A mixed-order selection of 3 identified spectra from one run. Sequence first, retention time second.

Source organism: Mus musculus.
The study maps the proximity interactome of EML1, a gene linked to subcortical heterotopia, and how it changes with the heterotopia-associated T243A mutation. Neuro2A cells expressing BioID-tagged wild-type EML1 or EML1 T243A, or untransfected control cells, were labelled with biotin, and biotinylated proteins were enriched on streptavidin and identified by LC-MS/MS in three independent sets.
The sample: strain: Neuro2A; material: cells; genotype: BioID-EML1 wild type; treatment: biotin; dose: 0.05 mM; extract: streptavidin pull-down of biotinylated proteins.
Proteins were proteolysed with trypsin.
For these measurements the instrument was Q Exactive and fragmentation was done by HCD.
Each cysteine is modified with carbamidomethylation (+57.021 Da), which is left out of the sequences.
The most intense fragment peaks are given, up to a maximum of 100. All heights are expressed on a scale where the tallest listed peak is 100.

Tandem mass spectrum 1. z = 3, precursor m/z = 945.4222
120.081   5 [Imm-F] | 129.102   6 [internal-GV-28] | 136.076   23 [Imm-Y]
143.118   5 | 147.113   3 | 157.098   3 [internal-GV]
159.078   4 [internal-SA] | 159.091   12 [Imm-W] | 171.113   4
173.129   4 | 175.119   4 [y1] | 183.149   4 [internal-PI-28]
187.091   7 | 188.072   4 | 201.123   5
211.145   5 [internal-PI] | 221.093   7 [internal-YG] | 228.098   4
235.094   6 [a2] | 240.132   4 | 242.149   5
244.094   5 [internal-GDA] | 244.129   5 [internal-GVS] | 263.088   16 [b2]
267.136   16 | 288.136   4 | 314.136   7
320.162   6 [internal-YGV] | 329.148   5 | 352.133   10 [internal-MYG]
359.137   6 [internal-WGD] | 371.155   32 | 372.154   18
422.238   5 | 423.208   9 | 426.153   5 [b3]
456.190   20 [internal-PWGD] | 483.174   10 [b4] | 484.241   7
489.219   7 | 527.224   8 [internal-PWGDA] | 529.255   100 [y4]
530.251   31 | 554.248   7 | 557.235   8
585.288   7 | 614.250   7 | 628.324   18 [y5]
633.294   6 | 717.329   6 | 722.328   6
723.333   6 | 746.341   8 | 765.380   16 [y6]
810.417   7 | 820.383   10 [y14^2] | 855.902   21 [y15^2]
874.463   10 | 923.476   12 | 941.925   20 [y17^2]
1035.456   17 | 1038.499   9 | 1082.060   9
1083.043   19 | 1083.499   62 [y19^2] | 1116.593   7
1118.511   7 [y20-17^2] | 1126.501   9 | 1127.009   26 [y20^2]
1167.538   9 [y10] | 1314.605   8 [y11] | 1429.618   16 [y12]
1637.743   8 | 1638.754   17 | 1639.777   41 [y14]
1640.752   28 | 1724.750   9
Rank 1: MMYGVSPWGDAPIDFEN[+0.9840]SAHVPCPR
Estimated confidence: probable
Recorded at 76.8 min

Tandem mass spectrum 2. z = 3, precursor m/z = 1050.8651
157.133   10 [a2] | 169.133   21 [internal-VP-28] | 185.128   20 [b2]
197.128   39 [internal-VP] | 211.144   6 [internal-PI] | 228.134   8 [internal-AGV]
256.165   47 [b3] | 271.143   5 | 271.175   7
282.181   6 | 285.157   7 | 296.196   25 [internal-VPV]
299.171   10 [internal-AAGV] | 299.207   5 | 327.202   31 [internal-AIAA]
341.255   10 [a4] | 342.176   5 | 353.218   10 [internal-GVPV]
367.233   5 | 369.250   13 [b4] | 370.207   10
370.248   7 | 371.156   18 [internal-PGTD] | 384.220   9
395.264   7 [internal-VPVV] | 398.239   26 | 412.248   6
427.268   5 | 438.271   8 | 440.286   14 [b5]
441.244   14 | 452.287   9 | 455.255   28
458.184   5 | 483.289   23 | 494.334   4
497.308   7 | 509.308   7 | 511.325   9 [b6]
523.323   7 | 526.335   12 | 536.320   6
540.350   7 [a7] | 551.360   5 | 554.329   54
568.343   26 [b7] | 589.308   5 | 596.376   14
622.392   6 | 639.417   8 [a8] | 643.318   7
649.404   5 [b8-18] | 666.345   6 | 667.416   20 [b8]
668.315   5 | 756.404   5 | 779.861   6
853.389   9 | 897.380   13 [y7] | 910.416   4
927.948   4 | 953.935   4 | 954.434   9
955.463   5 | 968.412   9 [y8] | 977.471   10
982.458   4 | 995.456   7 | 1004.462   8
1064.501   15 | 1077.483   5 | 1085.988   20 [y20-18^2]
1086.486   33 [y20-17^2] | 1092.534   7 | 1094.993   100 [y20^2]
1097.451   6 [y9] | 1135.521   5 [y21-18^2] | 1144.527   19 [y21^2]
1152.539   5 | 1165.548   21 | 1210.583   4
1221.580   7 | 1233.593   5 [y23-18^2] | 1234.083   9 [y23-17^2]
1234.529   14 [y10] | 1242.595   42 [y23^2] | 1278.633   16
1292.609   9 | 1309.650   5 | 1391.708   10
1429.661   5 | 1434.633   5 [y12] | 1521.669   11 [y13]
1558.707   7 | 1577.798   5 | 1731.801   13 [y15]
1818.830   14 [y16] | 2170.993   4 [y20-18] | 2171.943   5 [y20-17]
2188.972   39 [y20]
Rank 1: AIAIAAGVPVVPGTDSPISSLHEAHEFSNTY
Estimated confidence: confident
Recorded at 71.8 min

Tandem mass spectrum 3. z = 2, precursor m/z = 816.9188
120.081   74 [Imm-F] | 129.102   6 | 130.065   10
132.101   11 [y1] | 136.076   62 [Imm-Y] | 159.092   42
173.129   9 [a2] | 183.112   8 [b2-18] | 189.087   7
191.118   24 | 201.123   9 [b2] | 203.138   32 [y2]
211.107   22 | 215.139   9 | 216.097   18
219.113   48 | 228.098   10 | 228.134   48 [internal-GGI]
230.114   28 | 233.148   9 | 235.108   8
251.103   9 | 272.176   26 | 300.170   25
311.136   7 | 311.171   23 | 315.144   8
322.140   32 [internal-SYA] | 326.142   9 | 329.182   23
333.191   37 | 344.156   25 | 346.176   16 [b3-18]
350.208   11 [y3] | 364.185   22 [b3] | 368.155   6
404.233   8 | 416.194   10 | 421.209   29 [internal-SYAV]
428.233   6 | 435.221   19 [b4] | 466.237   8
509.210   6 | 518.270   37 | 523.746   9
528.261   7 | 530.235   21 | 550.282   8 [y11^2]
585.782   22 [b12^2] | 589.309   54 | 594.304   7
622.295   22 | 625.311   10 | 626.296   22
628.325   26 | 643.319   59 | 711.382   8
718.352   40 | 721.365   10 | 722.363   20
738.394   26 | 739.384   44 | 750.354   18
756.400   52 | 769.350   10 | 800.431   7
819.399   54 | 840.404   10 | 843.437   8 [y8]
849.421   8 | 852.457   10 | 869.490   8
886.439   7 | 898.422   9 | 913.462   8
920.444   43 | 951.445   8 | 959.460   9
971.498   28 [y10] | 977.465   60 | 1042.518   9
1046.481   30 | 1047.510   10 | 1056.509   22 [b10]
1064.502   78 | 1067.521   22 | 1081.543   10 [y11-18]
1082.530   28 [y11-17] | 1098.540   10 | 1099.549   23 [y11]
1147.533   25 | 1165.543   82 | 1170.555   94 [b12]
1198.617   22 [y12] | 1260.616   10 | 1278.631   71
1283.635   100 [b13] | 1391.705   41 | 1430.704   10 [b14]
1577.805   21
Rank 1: ISYAVQGAHEGGIFAL
Estimated confidence: confident
Recorded at 70.8 min